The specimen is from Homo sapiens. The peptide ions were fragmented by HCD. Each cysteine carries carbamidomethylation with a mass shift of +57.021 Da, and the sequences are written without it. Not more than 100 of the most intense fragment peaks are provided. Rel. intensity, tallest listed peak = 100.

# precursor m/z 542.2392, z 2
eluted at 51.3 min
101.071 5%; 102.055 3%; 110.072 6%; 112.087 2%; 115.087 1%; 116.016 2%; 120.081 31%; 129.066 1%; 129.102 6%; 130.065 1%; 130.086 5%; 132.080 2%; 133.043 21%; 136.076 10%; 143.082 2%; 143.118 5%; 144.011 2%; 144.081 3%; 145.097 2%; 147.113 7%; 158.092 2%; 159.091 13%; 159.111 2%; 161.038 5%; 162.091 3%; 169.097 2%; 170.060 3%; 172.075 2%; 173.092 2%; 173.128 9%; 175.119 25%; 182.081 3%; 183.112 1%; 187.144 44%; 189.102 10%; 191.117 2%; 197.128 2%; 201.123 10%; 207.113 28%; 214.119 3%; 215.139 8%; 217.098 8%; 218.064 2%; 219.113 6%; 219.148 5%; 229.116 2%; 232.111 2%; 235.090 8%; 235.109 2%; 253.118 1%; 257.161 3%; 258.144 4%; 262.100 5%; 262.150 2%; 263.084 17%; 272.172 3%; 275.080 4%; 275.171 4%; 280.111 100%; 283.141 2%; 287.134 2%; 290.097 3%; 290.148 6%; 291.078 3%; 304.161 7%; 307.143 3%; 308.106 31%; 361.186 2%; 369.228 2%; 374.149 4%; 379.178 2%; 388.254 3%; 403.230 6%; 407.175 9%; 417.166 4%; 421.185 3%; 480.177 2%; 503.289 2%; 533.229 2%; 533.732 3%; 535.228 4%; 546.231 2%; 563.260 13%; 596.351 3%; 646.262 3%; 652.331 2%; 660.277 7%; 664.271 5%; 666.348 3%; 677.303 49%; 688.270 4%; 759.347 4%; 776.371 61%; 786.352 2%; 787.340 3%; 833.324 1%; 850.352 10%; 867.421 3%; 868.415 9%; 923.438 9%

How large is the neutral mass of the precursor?
Mass (neutral) 1082.464 Da, computed as (m/z − 1.00728) × 2.

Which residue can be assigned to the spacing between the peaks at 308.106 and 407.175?
The spacing of 99.069 matches valine (V), whose residue mass is 99.068.

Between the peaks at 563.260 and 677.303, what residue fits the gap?
Gap of 114.043 observed, consistent with residue mass 114.043 for asparagine (N).

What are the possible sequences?
CFVNCVER (secure, 99%)

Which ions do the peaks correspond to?
175.119: y_1, 304.161: y_2, 403.230: y_3, 563.260: y_4, 677.303: y_5, 776.371: y_6, 923.438: y_7, 308.106: b_2, 407.175: b_3, 158.092: y_1-NH3, 287.134: y_2-NH3, 546.231: y_4-NH3, 660.277: y_5-NH3, 759.347: y_6-NH3, 290.097: b_2-H2O, 133.043: a_1, 280.111: a_2, 379.178: a_3, 533.229: precursor-H2O++, 201.123: int VE-CO, 214.119: int VN, 229.116: int VE, 275.080: int NC, 361.186: int FVN, 374.149: int VNC, 102.055: imm. E, 112.087: imm. R-NH3, 120.081: imm. F, 533.732: precursor-H2O++ isotope

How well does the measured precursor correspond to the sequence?
By calculation the m/z is 542.2391, which means an error of +0.1 ppm.

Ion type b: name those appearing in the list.
b2 and b3.

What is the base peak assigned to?
The m/z 280.111 peak is a_2, meaning the first 2 residues (CF), charge 1+, minus CO.

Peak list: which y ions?
y1, y2, y3, y4, y5, y6 and y7.